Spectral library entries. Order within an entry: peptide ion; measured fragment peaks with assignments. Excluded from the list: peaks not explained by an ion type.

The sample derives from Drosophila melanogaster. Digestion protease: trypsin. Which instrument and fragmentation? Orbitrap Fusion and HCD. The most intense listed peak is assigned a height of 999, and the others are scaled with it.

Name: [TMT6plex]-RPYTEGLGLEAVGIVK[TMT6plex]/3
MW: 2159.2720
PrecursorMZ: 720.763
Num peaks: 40
143.118 114 int. GL-CO
171.113 81 int. GL
230.170 355 whole tag
376.275 673 y1+
386.270 86 b1+
438.742 69 b5++
467.252 87 b6++
475.343 636 y2+
523.794 97 b7++
552.305 459 b8++
588.427 180 y3+
608.847 273 b9++
609.348 304 b9++ M+1
645.449 999 y4+
673.368 736 b10++
673.870 969 b10++ M+1
708.887 320 b11++
709.388 471 b11++ M+1
744.517 257 y5+
786.932 77 b13++
787.433 113 b13++ M+1
815.554 174 y6+
876.476 48 b5+
916.472 55 b6-NH3+
933.498 67 b6+
944.596 82 y7+
1018.587 84 a7+
1046.581 48 b7+
1086.577 49 b8-NH3+
1103.603 222 b8+
1188.692 77 a9+
1189.693 86 a9+ M+1
1216.687 46 b9+
1217.690 55 b9+ M+1
1317.734 46 a10+
1318.737 61 a10+ M+1
1345.728 99 b10+
1346.732 120 b10+ M+1
1416.767 52 b11+
1417.769 70 b11+ M+1
How sure: confident

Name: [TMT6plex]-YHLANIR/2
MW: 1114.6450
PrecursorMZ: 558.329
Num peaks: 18
136.075 393 immonium Y
158.092 99 y1-NH3+
175.119 468 y1+
230.170 999 whole tag
271.176 76 y2-NH3+
288.202 69 y2+
357.710 87 b4++
365.238 131 a1+
385.218 66 y3-NH3+
393.232 236 b1+
414.731 165 b5++
473.281 73 y4+
502.297 61 a2+
530.291 392 b2+
586.365 121 y5+
714.414 106 b4+
723.424 214 y6+
828.455 173 b5+
How sure: confident

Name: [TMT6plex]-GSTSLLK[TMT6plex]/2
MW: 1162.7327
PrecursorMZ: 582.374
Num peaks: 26
230.170 999 whole tag
259.197 78 a1+
287.192 208 b1+
346.229 122 a2+
359.249 15 y1-NH3+
374.224 210 b2+
376.276 757 y1+
447.276 102 a3+
457.261 20 b3-H2O+
475.271 218 b3+
489.360 429 y2+
534.309 99 a4+
544.293 69 b4-H2O+
562.304 521 b4+
573.369 251 p-H2O++
602.444 201 y3+
647.393 267 a5+
657.378 84 b5-H2O+
671.468 15 y4-H2O+
675.388 698 b5+
689.476 263 y4+
760.477 80 a6+
770.463 15 b6-H2O+
788.472 542 b6+
790.524 178 y5+
877.557 166 y6+
How sure: confident

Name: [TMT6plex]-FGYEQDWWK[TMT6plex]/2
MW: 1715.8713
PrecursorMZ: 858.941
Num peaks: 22
136.076 35 immonium Y
159.091 82 immonium W
230.170 999 whole tag
349.243 127 a1+
376.275 421 y1+
377.238 167 b1+
434.259 155 b2+
562.354 276 y2+
569.327 118 a3+
597.322 141 b3+
698.370 84 a4+
726.365 181 b4+
748.433 423 y3+
826.428 48 a5+
854.423 100 b5+
863.460 96 y4+
969.450 697 b6+
991.517 80 y5+
1120.560 67 y6+
1127.534 89 a7+
1155.528 122 b7+
1340.643 72 y8+
How sure: confident

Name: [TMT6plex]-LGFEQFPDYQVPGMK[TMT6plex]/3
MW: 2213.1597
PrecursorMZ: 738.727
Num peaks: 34
120.081 139 immonium F
136.076 175 immonium Y
155.081 49 int. PG
185.092 52 int. PD-CO
200.139 18 int. QV-CO
213.087 257 int. PD
228.134 20 int. QV
230.170 261 whole tag
258.108 20 int. EQ
292.128 54 int. YQ
315.259 31 a1+
331.198 126 y4++
343.253 72 b1+
360.155 35 int. FPD
376.149 78 int. PDY
376.275 253 y1+
400.275 55 b2+
504.208 120 int. PDYQ
507.315 113 y2+
519.348 32 a3+
547.343 113 b3+
564.336 300 y3+
648.391 38 a4+
661.389 999 y4+
676.385 216 b4+
760.457 74 y5+
776.449 93 a5+
804.444 496 b5+
923.518 175 a6+
951.512 389 b6+
1163.591 159 b8+
1326.651 30 b9+
1327.657 48 b9+ M+1
1454.711 24 b10+
How sure: confident